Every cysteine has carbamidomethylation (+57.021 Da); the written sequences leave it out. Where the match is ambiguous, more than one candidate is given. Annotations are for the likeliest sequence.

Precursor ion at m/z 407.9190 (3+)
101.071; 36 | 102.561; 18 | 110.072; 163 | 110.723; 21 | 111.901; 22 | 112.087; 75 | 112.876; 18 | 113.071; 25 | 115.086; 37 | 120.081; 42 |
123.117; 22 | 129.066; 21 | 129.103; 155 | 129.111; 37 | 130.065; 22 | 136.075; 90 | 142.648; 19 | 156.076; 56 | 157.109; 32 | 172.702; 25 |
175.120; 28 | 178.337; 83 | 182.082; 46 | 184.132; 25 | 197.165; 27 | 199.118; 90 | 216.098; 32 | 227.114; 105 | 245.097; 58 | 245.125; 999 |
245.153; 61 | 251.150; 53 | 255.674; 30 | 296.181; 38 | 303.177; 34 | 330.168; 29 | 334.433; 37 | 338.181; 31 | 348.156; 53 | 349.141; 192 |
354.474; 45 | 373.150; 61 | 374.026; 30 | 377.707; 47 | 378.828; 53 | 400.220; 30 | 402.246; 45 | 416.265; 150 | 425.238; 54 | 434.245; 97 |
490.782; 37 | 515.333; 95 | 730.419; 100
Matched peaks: 416.265 (y4), 515.333 (y5), 730.419 (y7), 434.245 (y8^2), 490.782 (y9^2), 425.238 (y8-H2O^2), 402.246 (p-NH3^3), 101.071 (Q immonium), 110.072 (H immonium), 112.087 (R-NH3 immonium)
Match: KILHSQVAGRL, 0.95
PTMs: none; Elemental formula: C54H96N18O14; Calculated monoisotopic mass: 1220.7353 Da; Mass error: -0.1 ppm; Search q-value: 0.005; Precursor neutral mass: 1220.735 Da

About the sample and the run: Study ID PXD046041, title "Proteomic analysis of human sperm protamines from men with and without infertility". The biological source of the sample is Homo sapiens. Experimental condition: material: sperm; extract: acid-extracted protamines, gel bands of protamine 1 and 2. The digesting enzyme was chymotrypsin. Spectrometer: Orbitrap Fusion Lumos.